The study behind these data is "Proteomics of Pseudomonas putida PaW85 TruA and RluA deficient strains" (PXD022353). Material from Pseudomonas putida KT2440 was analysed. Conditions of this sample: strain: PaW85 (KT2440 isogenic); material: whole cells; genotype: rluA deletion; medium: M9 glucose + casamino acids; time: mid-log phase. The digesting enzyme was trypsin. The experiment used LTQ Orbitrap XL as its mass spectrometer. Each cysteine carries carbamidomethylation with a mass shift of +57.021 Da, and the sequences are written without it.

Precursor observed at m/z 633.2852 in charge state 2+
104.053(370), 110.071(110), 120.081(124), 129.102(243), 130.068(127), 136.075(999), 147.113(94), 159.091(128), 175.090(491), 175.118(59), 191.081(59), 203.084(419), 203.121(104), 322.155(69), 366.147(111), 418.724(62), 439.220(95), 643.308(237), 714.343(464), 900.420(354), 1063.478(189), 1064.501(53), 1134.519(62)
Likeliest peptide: MAYWAGFYEK, firm, 99%
Mods: none
Theoretical neutral mass: 1264.5587 Da
Mass error: -2.2 ppm
Intensity explained: 89%
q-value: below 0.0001
From protein: 4-hydroxyphenylpyruvate dioxygenase (hpd, Q88HC7)
Organism: Pseudomonas putida
Measured neutral mass: 1264.556 Da
Order not fixed by the main ion series: G6-F7, Y8-E9
Annotation: y1 +K (147.113); y3 +YE (439.220); y5 +GF (643.308); y5^2 (322.155); y6 +A (714.343); y7 +W (900.420); y8 +Y (1063.478); y9 +A (1134.519); b2 +MA (203.084); b3 +Y (366.147); y1-H2O (129.102); a2 (175.090); imm M (104.053); imm F (120.081); imm Y (136.075); imm W (159.091)